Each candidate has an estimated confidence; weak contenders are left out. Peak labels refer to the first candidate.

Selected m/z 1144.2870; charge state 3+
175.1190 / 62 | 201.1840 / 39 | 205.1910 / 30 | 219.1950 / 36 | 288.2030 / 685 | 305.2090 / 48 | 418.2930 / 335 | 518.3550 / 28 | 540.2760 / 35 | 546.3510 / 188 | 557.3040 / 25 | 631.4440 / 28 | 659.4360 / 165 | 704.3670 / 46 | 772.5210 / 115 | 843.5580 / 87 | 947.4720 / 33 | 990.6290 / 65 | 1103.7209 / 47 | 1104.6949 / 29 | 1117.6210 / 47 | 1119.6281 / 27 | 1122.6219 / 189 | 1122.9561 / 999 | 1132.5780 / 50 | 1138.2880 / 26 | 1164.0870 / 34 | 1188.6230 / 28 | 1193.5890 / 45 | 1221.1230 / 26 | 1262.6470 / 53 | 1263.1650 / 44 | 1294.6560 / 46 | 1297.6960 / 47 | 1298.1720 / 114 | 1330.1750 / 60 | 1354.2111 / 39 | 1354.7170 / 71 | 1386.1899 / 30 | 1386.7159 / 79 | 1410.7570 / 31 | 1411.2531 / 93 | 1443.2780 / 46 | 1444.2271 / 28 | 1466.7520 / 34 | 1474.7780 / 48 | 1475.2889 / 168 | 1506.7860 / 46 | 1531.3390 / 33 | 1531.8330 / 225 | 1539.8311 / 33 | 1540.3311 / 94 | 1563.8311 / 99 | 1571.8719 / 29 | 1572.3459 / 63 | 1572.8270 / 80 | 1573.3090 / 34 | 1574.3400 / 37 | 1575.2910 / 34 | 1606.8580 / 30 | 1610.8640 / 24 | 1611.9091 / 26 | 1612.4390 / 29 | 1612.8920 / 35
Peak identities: none
Possible sequences: no confident match
Observed mass: 3429.839 Da

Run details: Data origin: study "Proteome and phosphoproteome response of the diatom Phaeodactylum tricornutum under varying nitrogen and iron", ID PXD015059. Source organism: Phaeodactylum tricornutum. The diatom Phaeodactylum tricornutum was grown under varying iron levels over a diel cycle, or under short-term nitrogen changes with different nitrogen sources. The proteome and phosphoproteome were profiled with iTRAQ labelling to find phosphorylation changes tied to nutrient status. Protein cleavage by trypsin. The peptides were measured on LTQ Orbitrap Velos.